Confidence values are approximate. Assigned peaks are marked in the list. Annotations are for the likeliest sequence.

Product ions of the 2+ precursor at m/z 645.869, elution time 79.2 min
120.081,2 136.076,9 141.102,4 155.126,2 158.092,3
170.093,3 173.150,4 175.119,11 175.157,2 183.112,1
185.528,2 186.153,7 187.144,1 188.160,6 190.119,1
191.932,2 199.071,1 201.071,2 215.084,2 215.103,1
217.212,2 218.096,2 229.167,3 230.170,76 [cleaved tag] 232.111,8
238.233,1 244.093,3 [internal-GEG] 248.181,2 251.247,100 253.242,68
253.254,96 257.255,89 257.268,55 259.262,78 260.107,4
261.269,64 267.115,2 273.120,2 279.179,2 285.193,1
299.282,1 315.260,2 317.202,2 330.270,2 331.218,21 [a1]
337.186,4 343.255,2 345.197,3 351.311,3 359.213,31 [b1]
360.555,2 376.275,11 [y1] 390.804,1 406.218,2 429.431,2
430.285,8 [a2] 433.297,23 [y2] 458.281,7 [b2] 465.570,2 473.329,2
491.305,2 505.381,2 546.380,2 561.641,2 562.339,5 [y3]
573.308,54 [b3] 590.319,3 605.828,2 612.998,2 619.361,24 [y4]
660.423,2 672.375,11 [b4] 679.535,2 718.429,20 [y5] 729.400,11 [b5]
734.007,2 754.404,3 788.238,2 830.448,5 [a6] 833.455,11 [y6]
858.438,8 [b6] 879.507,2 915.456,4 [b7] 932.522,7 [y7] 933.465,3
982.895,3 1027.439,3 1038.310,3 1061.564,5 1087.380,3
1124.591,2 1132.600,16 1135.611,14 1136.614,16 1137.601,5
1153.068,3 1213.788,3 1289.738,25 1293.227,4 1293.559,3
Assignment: (+229.16)-EVDVGEGK(+229.16) - 0.99
PTMs: a TMT 6/10/11-plex tag on the N-terminus and a TMT 6/10/11-plex tag on K8
Molecular formula: C50[13C]8H97N11[15N]2O19
Calculated mass: 1289.7233 Da
Intensity explained: 30%
Backbone bonds with an ion: 7 of 7
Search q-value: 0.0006
From protein: Rieske domain-containing protein (MGAL_10B086507, A0A8B6CDT6)
Residues: 413-420
Taxon: Mytilus galloprovincialis
Precursor neutral mass: 1289.723 Da
Order taken from the database: none

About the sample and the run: Organism(s): Mytilus galloprovincialis. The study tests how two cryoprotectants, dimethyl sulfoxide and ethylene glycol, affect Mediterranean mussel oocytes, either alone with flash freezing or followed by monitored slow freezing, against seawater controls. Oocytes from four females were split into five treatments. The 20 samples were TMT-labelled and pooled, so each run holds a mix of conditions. Experimental condition: material: oocytes; multiplexed conditions: seawater control, DMSO 1.5 M, ethylene glycol 1.5 M, each cryoprotectant with flash freezing or monitored slow freezing; fraction: 2. Digestion of the proteins employed trypsin. MS used: LTQ Orbitrap Elite.